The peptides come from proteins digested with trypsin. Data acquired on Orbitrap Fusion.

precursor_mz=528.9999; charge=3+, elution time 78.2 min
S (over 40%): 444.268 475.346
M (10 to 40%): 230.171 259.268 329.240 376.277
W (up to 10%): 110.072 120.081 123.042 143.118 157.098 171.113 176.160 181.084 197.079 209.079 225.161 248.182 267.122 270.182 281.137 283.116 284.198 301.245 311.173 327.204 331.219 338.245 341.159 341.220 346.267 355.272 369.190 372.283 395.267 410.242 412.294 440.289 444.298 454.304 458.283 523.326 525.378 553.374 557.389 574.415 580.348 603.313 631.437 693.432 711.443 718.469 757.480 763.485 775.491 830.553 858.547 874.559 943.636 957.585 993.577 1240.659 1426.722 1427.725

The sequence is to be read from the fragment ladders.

The uncharged mass of the precursor at m/z 528.9999 (3+) is 1583.978 Da.

Starting from water plus a proton (19.018), the y series reads from the C-terminus:
y1 376.277: +357.259 = K(+229.16)
y2 475.346: +99.069 = V
y3 574.415: +99.069 = V
y4 631.437: +57.022 = G
y5 718.469: +87.032 = S
y6 775.491: +57.022 = G
y7 874.559: +99.068 = V
Between the last y ion and the whole peptide (MH+): 710.43 = an open gap

b ladder (N-terminus first), start = proton (1.007):
b(n) 157.098: +156.091 = tentatively R, or G + V, order unknown
b(n) 270.182: +113.084 = L/I
b(n) 440.289: +170.107 = tentatively A + V, or G + L/I, order unknown
b(n) 553.374: +113.085 = L/I
b(n) 711.443: +158.069 = tentatively A + S, or G + T, order unknown

Reading, N- to C-terminus: (156.091 Da)L(170.107 Da)L(158.069 Da)VGSGVVK(tmt) (unresolved stretches are given as masses). Leu and Ile weigh the same, so both are written L.

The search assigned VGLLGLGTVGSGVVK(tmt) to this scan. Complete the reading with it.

156.091: VG, 156.090 by calculation
170.107: LG, 170.106 by calculation
158.069: GT, 158.069 by calculation
The whole peptide comes to 1583.981 Da, against 1583.978 measured.

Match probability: 0.99
Labelled peaks:
157.098: b2
230.171: whole tag
270.182: b3
284.198: GLL internal
341.220: GLLG internal
376.277: y1
412.294: a5
440.289: b5
475.346: y2
523.326: parent-NH3(3+)
525.378: a6
553.374: b6
557.389: y3-NH3
574.415: y3
631.437: y4
693.432: b8-H2O
711.443: b8
718.469: y5
757.480: y6-H2O
775.491: y6
874.559: y7
993.577: b12-H2O